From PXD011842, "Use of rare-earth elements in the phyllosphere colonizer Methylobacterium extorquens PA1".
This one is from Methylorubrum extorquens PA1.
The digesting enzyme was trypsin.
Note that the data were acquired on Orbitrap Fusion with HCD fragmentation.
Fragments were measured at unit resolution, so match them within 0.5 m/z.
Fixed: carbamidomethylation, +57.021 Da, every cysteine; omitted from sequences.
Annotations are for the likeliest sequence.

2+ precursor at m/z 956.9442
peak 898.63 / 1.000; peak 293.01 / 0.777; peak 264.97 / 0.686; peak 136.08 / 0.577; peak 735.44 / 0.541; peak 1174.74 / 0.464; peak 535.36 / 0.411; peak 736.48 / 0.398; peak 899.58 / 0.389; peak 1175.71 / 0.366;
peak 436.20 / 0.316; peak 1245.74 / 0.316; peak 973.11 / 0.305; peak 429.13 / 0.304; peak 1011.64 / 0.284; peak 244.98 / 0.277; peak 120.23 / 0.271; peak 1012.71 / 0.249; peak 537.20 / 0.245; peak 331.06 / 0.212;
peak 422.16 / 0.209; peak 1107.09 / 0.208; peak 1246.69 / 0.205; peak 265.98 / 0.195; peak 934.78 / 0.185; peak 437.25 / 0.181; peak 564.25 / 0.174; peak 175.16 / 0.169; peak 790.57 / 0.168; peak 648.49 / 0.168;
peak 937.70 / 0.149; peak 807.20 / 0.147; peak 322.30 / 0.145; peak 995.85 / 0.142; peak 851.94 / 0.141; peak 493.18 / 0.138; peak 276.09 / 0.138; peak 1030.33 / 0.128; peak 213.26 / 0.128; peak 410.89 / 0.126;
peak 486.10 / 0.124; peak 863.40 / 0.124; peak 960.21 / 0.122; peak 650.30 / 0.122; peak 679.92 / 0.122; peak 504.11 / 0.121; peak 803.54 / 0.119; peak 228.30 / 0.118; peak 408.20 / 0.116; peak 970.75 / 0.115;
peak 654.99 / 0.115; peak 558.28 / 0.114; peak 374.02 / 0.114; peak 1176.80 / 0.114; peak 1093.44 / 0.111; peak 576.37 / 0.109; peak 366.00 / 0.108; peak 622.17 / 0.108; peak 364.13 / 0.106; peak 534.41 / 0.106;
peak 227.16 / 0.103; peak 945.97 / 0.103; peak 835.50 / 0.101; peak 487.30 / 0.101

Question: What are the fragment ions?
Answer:
y1 175.16
y2 322.30
y3 436.20
y4 535.36
y5 648.49
y6 735.44
y7 898.63
y8 1011.64
y9 1174.74
y10 1245.74
b2 293.01
b3 422.16
b4 537.20
b5-H2O 650.30
imm(F) 120.23
y7 isotope 899.58
y9 isotope 1175.71
y10 isotope 1246.69

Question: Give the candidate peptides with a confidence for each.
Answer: {"YEEDMAYLYSLVNFR": "99%"}